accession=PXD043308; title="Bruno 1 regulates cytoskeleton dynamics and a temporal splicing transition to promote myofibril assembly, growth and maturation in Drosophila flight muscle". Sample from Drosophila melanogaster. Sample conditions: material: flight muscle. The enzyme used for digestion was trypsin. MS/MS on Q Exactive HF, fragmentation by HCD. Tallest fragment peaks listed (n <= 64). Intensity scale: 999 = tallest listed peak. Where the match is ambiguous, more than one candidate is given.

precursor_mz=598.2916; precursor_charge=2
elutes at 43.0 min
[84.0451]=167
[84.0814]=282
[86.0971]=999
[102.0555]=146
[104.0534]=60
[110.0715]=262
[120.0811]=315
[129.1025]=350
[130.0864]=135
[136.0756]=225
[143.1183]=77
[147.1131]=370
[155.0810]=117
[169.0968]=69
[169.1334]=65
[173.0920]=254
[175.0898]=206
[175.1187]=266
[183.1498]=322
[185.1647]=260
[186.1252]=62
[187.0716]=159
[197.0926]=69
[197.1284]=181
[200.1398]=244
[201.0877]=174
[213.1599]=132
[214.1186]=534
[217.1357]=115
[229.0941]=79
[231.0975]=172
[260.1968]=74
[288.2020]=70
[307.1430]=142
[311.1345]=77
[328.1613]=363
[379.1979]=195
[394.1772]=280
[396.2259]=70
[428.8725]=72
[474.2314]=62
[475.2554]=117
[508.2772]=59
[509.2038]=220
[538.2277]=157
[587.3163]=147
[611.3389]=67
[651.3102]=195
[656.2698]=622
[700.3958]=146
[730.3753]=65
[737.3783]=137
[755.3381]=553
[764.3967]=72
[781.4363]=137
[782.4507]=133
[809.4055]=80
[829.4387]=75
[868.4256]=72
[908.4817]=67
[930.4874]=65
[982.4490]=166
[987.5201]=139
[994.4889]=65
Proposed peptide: VNNIVFDSC[+57.0215]K 99%
Modified residues: carbamidomethylation on C9
Chemical formula: C51H82N14O17S
Calculated monoisotopic mass: 1194.5703 Da
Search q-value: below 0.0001
Neutral mass: 1194.569 Da
Annotated peaks:
m/z 84.0814: immonium K-17
m/z 86.0971: immonium L/I
m/z 120.0811: immonium F
m/z 129.1025: y1-18
m/z 130.0864: y1-17
m/z 147.1131: y1
m/z 185.1647: int IV-28
m/z 186.1252: a2
m/z 197.0926: b2-17
m/z 213.1599: int IV
m/z 214.1186: b2
m/z 229.0941: int NN
m/z 307.1430: y2
m/z 311.1345: b3-17
m/z 328.1613: b3
m/z 394.1772: y3
m/z 475.2554: int IVFD
m/z 509.2038: y4
m/z 656.2698: y5
m/z 755.3381: y6
m/z 868.4256: y7